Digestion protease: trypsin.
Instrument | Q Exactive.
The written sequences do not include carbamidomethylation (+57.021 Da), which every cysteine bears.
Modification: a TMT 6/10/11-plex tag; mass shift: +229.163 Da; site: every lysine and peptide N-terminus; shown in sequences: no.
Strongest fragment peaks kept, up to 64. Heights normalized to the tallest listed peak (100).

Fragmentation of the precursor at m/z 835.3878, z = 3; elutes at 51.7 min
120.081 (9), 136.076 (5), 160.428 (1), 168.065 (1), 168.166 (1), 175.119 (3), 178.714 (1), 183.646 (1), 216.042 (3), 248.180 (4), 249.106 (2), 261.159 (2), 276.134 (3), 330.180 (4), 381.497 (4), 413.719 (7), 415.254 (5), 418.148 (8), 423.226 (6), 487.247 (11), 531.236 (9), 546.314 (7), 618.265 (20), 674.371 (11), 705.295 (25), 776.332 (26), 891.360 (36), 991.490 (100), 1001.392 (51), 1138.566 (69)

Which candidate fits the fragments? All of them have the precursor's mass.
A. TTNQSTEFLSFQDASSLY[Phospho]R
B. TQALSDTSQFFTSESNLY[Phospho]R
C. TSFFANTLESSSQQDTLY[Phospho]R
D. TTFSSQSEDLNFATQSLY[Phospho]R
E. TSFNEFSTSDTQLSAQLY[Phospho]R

Which one? A, TTNQSTEFLSFQDASSLY[Phospho]R.

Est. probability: 90%
Matched peaks:
b7: 991.49
b8: 1138.57
y7: 891.36
y6: 776.33
y5: 705.30
y4: 618.27
b4: 674.37
immonium F: 120.08
y3: 531.24
y2: 418.15
b3: 546.31
immonium Y: 136.08
y1: 175.12
immonium Y(ph): 216.04
int. FQ: 276.13
int. FL: 261.16